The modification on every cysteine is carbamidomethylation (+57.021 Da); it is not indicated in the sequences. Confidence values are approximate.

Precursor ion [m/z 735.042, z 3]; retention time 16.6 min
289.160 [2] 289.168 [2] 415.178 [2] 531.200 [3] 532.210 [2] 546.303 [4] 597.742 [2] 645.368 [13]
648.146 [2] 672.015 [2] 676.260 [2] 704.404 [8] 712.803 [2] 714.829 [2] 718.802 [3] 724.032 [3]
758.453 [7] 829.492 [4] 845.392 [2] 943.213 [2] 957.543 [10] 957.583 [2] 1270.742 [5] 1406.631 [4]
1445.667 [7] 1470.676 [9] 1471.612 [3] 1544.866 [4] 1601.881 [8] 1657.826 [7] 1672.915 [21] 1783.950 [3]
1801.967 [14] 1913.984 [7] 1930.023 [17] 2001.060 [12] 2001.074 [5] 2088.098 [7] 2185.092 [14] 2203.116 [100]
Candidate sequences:
1) DSAQEAGHHVVDKAIVKENR	firm
Molecular formula: C92H151N31O32
Explained intensity: 76%
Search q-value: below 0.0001
Neutral mass: 2202.104 Da
Stretches of unproven order: V10-D12, K17-E18, N19-R20
Fragment matches:
2203.12	prec
1672.92	y15
1930.02	y17
1801.97	y16
645.37	y5
2001.06	y18
704.40	y12++
1601.88	y14
1657.83	b16
1445.67	b14
758.45	y6
2088.10	y19
1270.74	y11
546.30	y4
829.49	y7
1544.87	y13
531.20	b5
1783.95	y16-H2O
289.16	y2
714.83	b14-NH3++
957.58	y8

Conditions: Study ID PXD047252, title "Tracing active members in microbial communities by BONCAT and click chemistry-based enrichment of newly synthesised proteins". Organisms in this study: Saccharomyces cerevisiae and Escherichia coli str. K-12 substr. W3110. Conditions of this sample: extract: newly synthesised protein eluate (amino acid-blocked streptavidin beads). Protease used: trypsin. Mass spectrometer used: Bruker Daltonics timsTOF series.